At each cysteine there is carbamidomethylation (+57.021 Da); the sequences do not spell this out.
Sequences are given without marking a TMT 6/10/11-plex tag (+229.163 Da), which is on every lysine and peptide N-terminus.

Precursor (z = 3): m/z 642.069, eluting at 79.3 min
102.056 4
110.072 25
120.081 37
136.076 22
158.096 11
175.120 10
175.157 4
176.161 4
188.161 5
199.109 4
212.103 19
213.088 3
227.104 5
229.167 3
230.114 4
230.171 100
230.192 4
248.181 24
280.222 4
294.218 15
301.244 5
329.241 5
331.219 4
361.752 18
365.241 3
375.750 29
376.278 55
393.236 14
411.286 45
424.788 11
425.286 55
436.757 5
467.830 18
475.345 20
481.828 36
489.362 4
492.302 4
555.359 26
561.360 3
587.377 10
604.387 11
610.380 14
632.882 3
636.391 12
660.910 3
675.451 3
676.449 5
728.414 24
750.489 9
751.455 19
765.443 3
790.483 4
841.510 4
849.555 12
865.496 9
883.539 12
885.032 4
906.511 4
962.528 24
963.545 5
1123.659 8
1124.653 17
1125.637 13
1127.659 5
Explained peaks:
376.278,y1
475.345,y2
604.387,y3
751.455,y4
865.496,y5
294.218,b1^2
750.489,b2
375.750,b2^2
849.555,b3
425.286,b3^2
481.828,b4^2
587.377,b6^2
660.910,b7^2
636.391,parent-17^3
102.056,E immonium
120.081,F immonium
136.076,Y immonium
230.171,cleaved tag
Peptide matches:
* KYVLPNFEVK [secure, 99%]
Modifications: only the fixed ones | Chemical formula: C84[13C]12H153N16[15N]3O21 | Share of listed intensity explained: 51% | Backbone bonds with an ion: 9 of 9 | Species: Felis catus | Observed mass: 1923.185 Da

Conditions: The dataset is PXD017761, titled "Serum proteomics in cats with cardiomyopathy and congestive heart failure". This sample is of Felis catus origin. Recorded for this sample: material: serum. Protein cleavage by trypsin. The data come from Q Exactive.